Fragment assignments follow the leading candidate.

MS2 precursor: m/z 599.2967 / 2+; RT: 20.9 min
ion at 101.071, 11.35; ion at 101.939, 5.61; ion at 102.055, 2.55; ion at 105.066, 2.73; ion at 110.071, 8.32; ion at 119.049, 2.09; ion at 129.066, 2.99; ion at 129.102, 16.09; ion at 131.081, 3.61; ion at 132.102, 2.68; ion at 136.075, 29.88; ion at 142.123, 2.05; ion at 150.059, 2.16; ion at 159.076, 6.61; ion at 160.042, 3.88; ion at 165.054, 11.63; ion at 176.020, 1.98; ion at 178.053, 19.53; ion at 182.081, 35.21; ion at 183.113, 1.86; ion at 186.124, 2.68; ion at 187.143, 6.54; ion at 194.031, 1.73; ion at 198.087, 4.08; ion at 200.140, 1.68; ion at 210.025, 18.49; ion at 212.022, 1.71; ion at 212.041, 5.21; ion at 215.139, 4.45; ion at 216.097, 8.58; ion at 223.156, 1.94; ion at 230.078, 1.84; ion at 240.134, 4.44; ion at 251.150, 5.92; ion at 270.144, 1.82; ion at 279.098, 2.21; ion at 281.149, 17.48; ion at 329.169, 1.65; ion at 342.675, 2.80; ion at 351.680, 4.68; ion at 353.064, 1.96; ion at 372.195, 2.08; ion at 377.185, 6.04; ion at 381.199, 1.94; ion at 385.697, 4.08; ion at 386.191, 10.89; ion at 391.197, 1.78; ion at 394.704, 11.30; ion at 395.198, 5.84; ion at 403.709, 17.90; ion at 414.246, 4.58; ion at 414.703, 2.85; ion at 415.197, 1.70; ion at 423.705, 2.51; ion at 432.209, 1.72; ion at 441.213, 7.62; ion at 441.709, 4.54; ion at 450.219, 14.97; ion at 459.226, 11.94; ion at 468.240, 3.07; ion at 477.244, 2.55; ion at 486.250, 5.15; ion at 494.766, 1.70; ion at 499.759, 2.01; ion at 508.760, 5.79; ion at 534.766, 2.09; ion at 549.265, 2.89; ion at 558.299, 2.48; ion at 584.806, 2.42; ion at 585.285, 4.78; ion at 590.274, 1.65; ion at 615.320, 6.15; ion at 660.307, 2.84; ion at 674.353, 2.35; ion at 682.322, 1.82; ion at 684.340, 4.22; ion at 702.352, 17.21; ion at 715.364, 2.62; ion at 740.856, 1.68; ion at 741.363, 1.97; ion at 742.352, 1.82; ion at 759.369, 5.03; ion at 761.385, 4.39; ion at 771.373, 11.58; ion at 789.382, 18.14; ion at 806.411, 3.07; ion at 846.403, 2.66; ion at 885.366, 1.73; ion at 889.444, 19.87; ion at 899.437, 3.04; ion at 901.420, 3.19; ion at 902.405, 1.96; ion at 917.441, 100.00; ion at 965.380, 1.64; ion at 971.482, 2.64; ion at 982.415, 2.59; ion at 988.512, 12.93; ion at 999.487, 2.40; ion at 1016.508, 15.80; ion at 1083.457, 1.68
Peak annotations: b10 (917.441) | y1 (182.081) | immonium Y (136.075) | a10 (889.444) | b9 (789.382) | y2 (281.149) | b8 (702.352) | b11 (1016.508) | b10-18^2 (450.219) | a11 (988.512) | b10^2 (459.226) | b9-18 (771.373) | immonium Q (101.071) | b9-18^2 (386.191) | internal-SQ (216.097) | b2 (159.076) | b7 (615.320) | b9^2 (395.198) | b11^2 (508.760) | b8^2 (351.680) | b4 (414.246) | b3-18 (240.134) | a9 (761.385) | b8-18 (684.340) | internal-SQ-18 (198.087) | a2 (131.081) | b10-18 (899.437) | b8-18^2 (342.675) | b6 (558.299) | b11-17 (999.487) | a8 (674.353) | b11-18^2 (499.759) | y3-18 (391.197)
Match: ASVRSGGSSQVY
Conf.: very strong, 99%
Modified residues: none | Calculated mass: 1196.5786 Da | Explained intensity: 60% | Bonds covered: 8 of 11 | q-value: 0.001 | Neutral mass: 1196.579 Da | Stretches of unproven order: A1-S2, V3-R4, S5-G6

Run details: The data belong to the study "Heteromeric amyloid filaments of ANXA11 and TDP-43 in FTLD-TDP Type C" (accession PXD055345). Sample organism: Homo sapiens. Recorded for this sample: material: prefrontal cortex, sarkosyl-insoluble filament extract; clinical group: FTLD-TDP type C; extract: sarkosyl-insoluble, chymotrypsin digest; fraction: 1. Proteins were subjected to digestion with chymotrypsin. Instrument = Q Exactive Plus; fragmentation = HCD.